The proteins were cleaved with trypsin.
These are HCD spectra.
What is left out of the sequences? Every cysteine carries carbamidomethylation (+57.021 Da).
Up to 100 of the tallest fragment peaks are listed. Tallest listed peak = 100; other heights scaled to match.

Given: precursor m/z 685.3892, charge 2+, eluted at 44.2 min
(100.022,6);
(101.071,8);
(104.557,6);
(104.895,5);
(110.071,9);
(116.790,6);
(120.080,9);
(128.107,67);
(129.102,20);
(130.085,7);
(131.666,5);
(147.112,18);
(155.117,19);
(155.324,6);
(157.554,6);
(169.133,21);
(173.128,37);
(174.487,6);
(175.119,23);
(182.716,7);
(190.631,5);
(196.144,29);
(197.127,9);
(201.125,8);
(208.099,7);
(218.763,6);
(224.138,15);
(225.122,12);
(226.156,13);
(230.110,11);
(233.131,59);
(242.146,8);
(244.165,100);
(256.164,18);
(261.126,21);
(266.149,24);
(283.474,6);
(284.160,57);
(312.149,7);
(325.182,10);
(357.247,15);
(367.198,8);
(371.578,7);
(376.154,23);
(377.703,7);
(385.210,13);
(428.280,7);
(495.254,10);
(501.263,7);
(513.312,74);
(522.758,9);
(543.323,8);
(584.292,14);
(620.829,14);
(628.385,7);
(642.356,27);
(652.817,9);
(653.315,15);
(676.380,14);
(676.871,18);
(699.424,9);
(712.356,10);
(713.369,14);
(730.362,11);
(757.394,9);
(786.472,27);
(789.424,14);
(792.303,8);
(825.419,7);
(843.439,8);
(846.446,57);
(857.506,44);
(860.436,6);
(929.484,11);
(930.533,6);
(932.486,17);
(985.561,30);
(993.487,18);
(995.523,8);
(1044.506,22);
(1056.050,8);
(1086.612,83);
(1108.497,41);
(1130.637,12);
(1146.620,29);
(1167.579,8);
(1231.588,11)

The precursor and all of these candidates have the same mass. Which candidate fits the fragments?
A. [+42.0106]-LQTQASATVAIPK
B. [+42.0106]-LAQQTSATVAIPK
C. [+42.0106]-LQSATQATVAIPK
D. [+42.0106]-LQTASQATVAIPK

Answer: A ([+42.0106]-LQTQASATVAIPK). Matches (b and y ions) = 11 for A, 6 for B, 6 for C and 8 for D.

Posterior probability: 0.99
Assigned peaks:
101.071 imm(Q)
128.107 a1
129.102 y1-H2O
130.085 y1-NH3
147.112 y1
226.156 y2-H2O
244.165 y2
256.164 a2
266.149 b2-H2O
284.160 b2
357.247 y3
367.198 b3-H2O
385.210 b3
428.280 y4
495.254 b4-H2O
584.292 b5
653.315 b6-H2O
676.380 p-H2O^2+
676.871 p-NH3^2+
786.472 y8
825.419 b8-H2O
857.506 y9
985.561 y10
995.523 b10-H2O
1086.612 y11